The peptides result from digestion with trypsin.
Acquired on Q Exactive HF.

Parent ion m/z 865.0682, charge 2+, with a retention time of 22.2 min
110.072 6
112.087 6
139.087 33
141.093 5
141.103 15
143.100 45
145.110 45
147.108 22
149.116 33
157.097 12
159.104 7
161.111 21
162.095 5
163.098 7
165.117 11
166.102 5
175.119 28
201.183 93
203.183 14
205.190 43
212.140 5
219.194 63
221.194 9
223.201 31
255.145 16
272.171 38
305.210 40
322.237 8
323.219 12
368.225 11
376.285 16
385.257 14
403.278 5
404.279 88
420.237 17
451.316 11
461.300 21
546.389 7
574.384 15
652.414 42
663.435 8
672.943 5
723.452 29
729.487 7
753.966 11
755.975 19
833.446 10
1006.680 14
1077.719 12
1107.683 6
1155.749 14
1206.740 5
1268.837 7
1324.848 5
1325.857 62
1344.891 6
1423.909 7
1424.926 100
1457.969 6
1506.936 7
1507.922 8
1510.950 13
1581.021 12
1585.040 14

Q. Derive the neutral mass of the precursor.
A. By the relation M = (m/z − 1.00728) × 2, M is 1728.122 Da.

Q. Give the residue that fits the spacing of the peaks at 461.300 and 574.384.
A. Taking the difference yields 113.084, in agreement with leucine or isoleucine (L/I), residue mass 113.084.

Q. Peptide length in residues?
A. 11 residues.

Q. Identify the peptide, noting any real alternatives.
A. (itraq8)-VGLK(itraq8)APGIIPR (99%)

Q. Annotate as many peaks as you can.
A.
imm(R-NH3): 112.087
y1+: 175.119
y2-NH3+: 255.145
y2+: 272.171
y3-NH3+: 368.225
a1+: 376.285
y3+: 385.257
b1+: 404.279
b2+: 461.300
a3+: 546.389
b3+: 574.384
y6+: 652.414
y10++: 663.435
b8++: 672.943
y7+: 723.452
b9++: 729.487
b4+: 1006.680
b5+: 1077.719
y8+: 1155.749
y9+: 1268.837
y10+: 1325.857
b8+: 1344.891
b9+: 1457.969

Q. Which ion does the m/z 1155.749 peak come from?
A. m/z 1155.749 is identified as y8+, representing the last 8 residues (KAPGIIPR), charge 1+.

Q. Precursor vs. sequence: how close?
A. The calculated m/z comes out at 865.0690, for an error of -1.0 ppm.

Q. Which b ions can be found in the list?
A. b1, b2, b3, b4, b5, b8 and b9.